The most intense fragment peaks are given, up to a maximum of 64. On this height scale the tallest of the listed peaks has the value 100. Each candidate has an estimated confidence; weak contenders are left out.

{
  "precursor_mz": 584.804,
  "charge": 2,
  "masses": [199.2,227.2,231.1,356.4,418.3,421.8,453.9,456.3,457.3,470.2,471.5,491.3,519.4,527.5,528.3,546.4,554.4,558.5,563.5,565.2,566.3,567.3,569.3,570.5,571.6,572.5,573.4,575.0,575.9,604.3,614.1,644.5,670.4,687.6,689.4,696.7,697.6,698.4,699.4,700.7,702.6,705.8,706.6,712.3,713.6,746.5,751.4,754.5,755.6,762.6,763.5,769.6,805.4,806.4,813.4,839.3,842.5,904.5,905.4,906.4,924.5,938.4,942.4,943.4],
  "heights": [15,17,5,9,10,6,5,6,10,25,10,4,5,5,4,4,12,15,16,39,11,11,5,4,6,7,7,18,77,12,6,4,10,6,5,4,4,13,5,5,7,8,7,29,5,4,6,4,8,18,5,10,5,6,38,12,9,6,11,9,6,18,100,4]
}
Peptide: IIETFFNER
Probability: 0.99
Also possible: nothing close
Modified residues: none
Calculated mass: 1167.5924 Da
Backbone bonds with an ion: 5 of 8
Peak assignments: y3 +NER = 418.3, y4 +F = 565.2, y5 +F = 712.3, y6 +T = 813.4, y7 +E = 942.4, b2 +II = 227.2, b3 +E = 356.4, b4 +T = 457.3, b5 +F = 604.3, b6 +F = 751.4, y7-H2O = 924.5, a2 = 199.2, precursor-H2O^2+ = 575.9, y4 isotope = 566.3, y7 isotope = 943.4

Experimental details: The sample was taken from Magallana gigas. The sample: material: gill mitochondria; extract: phosphoprotein-enriched mitochondrial proteins. Protease: trypsin. Fragment masses are of low resolution, good to about 0.5 m/z.